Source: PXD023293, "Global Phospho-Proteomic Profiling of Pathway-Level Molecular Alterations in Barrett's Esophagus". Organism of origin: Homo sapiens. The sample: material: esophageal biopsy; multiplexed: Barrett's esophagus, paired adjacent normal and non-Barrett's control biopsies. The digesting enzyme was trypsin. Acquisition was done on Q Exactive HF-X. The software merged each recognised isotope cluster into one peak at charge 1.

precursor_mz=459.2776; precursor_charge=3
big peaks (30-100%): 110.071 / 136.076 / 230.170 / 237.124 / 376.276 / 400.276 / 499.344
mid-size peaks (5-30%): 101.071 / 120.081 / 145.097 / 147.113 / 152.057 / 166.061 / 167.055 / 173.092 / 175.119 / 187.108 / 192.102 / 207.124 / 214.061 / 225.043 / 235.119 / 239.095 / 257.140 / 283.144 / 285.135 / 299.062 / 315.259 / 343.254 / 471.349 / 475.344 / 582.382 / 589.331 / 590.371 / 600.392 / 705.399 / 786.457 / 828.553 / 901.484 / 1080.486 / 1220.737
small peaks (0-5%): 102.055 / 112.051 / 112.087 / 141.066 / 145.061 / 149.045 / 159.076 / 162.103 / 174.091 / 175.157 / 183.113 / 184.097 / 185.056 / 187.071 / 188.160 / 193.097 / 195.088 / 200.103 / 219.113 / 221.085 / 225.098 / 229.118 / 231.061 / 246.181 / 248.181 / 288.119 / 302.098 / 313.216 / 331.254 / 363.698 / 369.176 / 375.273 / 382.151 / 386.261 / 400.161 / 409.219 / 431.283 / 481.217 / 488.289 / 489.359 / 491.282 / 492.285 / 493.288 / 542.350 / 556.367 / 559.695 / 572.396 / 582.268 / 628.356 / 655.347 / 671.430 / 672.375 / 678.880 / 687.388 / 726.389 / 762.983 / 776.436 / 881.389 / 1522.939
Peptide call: [TMT6plex]-LGVTAN[Deamidated]DVK[TMT6plex]
Conf.: 99%
Calculated mass: 1374.8124 Da
Matched intensity: 42%
Bond coverage: 8 of 8
Protein's organism: Homo sapiens
Order taken from the database: none
Peak annotations: {"y1": 376.276, "y2": 475.344, "y3": 590.371, "y4": 705.399, "y5": 776.436, "b1": 343.254, "b2": 400.276, "b3": 499.344, "b4": 600.392, "b5": 671.430, "b6": 786.457, "b7": 901.484, "y4-H2O": 687.388, "b4-H2O": 582.382, "a1": 315.259, "a3": 471.349, "a4": 572.396, "internal TAN[Deamidated]": 288.119, "internal AN[Deamidated]D": 302.098, "whole tag": 230.170}